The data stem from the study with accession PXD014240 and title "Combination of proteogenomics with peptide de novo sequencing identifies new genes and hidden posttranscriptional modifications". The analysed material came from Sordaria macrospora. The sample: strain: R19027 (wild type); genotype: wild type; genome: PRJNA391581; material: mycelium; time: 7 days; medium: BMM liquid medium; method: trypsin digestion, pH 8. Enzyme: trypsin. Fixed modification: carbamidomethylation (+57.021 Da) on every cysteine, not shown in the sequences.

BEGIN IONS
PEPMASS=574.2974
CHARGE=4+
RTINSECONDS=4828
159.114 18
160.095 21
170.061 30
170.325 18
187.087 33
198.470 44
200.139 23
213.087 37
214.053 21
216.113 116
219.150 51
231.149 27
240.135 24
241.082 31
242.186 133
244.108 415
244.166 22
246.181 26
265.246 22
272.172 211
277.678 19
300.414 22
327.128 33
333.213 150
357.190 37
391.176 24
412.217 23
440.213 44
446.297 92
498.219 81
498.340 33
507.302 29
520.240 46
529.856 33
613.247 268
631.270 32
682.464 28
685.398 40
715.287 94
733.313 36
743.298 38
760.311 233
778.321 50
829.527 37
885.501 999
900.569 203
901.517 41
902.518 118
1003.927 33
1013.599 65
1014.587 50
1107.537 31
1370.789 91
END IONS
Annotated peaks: y2 = 246.181; y3 = 333.213; y4 = 446.297; y8 = 885.501; y9 = 1013.599; y9++ = 507.302; y12++ = 685.398; b6 = 778.321; b2-H2O = 241.082; b4-H2O = 498.219; b5-H2O = 613.247; b6-H2O = 760.311; int PD = 213.087; int GW-CO = 216.113; int LK = 242.186; int GW = 244.108; int PDN = 327.128; int GWL = 357.190; int FGW = 391.176; int PDNL = 440.213; int KEDF = 520.240
Ranking:
  EEKEDFFGWLKPDNLLSVK (probable)
Modifications: none
Molecular formula: C107H160N24O32
Calculated monoisotopic mass: 2293.1630 Da
Error: -1.1 ppm
Intensity explained: 66%
Backbone bonds with an ion: 7 of 18
Protein match: Arginase (SMACR_03556, A0A8S9A3X1)
Residues: 210-228
Protein's organism: Sordaria macrospora